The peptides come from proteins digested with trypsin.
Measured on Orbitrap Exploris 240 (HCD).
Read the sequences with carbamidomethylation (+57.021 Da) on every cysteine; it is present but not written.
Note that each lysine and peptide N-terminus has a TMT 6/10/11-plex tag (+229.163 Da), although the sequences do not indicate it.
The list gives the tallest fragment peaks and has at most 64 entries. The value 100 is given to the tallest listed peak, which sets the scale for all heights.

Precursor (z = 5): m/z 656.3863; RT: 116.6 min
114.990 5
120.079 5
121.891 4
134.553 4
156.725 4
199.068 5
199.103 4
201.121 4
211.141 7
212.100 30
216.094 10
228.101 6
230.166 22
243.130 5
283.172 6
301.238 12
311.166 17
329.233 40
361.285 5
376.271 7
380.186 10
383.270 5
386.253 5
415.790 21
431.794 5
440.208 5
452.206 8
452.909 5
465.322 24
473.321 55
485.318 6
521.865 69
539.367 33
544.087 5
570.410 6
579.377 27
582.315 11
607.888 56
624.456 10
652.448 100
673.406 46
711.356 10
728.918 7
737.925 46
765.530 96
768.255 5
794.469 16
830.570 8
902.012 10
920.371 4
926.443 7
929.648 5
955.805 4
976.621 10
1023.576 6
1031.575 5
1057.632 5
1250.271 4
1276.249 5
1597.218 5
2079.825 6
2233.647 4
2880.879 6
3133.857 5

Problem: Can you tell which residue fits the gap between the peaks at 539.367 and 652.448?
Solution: Observed difference: 113.081. Matching residue: leucine or isoleucine (L/I). Residue mass: 113.084.

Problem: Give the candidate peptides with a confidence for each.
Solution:
1. VPLLLPNVSALESQIEMGN[Deamidated]IVKPK | 0.98

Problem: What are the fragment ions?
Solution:
211.14	int(PL)
212.10	int(PN)
216.09	int(SQ)
230.17	whole tag
243.13	int(LE)
301.24	a1
311.17	int(PNV)
329.23	b1
376.27	y1
415.79	y3 2+
465.32	y4 2+
473.32	y2
521.87	y5 2+
539.37	b3
570.41	int(IVK)
579.38	y6 2+
582.32	int(PNVSAL)
607.89	y7 2+
624.46	a4
652.45	b4
673.41	y8 2+
728.92	y9-H2O 2+
737.93	y9 2+
765.53	b5
794.47	y10 2+
830.57	y3
902.01	y12 2+
929.65	y4
976.62	b7